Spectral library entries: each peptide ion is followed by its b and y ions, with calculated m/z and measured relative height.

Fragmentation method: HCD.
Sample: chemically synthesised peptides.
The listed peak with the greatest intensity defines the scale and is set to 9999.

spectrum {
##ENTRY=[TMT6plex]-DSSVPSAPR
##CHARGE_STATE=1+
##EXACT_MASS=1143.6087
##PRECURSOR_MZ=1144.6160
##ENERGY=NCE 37
|mz|INTENSITY|Annotation|
|---|---|---|
|175.119|500|y1|
|272.172|1400|y2|
|343.209|700|y3|
|345.197|800|b1|
|432.229|800|b2|
|519.261|5297|b3|
|527.294|2300|y5|
|618.330|5600|b4|
|626.362|400|y6|
|713.394|700|y7|
|715.382|400|b5|
|800.426|9999|y8|
|802.414|1999|b6|
|873.452|1400|b7|
}

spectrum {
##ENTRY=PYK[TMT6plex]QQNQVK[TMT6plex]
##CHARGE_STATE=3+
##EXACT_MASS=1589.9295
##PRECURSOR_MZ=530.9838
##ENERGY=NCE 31
|mz|INTENSITY|Annotation|
|---|---|---|
|261.123|1100|b2|
|309.694|1999|b3++|
|373.724|3401|b4++|
|376.276|9999|y1|
|437.753|3999|b5++|
|475.344|8598|y2|
|494.774|2400|b6++|
|558.804|2400|b7++|
|603.403|4299|y3|
|618.381|2800|b3|
|665.914|4599|y7++|
|717.446|6899|y4|
|747.446|2600|y8++|
}

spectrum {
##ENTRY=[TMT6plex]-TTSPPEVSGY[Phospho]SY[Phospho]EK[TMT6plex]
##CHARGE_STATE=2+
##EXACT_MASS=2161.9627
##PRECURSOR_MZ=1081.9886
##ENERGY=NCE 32
|mz|INTENSITY|Annotation|
|---|---|---|
|331.218|2400|b1|
|376.276|3401|y1|
|432.266|3100|b2|
|505.318|800|y2|
|519.298|9999|b3|
|616.350|500|b4|
|748.348|400|y3|
|822.844|2500|y11++|
|835.380|900|y4|
|842.446|1999|b6|
|941.514|1600|b7|
|1028.546|700|b8|
|1135.431|1200|y6|
|1222.463|1500|y7|
|1321.532|600|y8|
|1328.597|400|b10|
|1644.680|1600|y11|
|1731.712|300|y12|
}

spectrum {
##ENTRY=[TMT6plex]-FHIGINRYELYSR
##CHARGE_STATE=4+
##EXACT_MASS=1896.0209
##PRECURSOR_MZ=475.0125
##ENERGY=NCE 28
|mz|INTENSITY|Annotation|
|---|---|---|
|175.119|400|y1|
|257.652|1600|b2++|
|262.151|100|y2|
|314.194|400|b3++|
|342.705|400|b4++|
|377.239|900|b1|
|425.214|300|y3|
|453.917|200|b9+++|
|456.269|500|b6++|
|461.917|400|y11+++|
|491.612|100|b10+++|
|507.604|100|y12+++|
|514.298|5000|b2|
|538.298|300|y4|
|550.778|700|y8++|
|607.320|900|y9++|
|635.831|9999|y10++|
|667.341|100|y5|
|680.372|100|b9++|
|692.373|1600|y11++|
|736.914|100|b10++|
|830.404|200|y6|
}

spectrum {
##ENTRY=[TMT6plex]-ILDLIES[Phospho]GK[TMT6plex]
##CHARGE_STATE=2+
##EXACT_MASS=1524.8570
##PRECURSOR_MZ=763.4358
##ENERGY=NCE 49
|mz|INTENSITY|Annotation|
|---|---|---|
|343.254|5297|b1|
|376.276|1500|y1|
|433.297|1300|y2|
|456.338|1600|b2|
|571.365|9999|b3|
|684.449|1999|b4|
|797.533|500|b5|
}

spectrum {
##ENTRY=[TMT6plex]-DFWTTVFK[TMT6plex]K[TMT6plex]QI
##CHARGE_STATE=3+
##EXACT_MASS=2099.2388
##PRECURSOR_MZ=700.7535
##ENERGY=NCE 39
|mz|INTENSITY|Annotation|
|---|---|---|
|345.197|9999|b1|
|487.842|500|y4++|
|492.266|4099|b2|
|561.376|1300|y5++|
|610.910|600|y6++|
|617.418|2300|y3|
|661.434|1000|y7++|
|678.345|2300|b3|
|711.958|1200|y8++|
|742.421|1000|b8++|
|779.393|1400|b4|
|804.997|900|y9++|
|878.532|700|y10++|
|880.440|1400|b5|
|974.676|400|y4|
|979.509|1000|b6|
|1121.745|1000|y5|
|1126.577|500|b7|
|1220.813|400|y6|
|1321.861|400|y7|
|1422.908|300|y8|
}

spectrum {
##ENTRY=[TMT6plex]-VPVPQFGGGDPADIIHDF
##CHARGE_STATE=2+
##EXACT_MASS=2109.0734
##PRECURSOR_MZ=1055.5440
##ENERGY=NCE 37
|mz|INTENSITY|Annotation|
|---|---|---|
|281.113|400|y2|
|329.239|9999|b1|
|418.172|9198|y3|
|426.291|1899|b2|
|525.360|8300|b3|
|531.256|1300|y4|
|644.340|500|y5|
|750.471|1700|b5|
|759.367|300|y6|
|793.368|300|y15++|
|897.540|1200|b6|
|927.457|2900|y8|
|954.561|500|b7|
|973.004|300|b17++|
|1011.582|400|b8|
|1068.604|300|b9|
|1183.631|3601|b10|
|1213.548|400|y12|
|1360.617|500|y13|
|1466.748|1800|b13|
|1579.832|500|b14|
|1585.728|600|y15|
|1692.916|200|b15|
}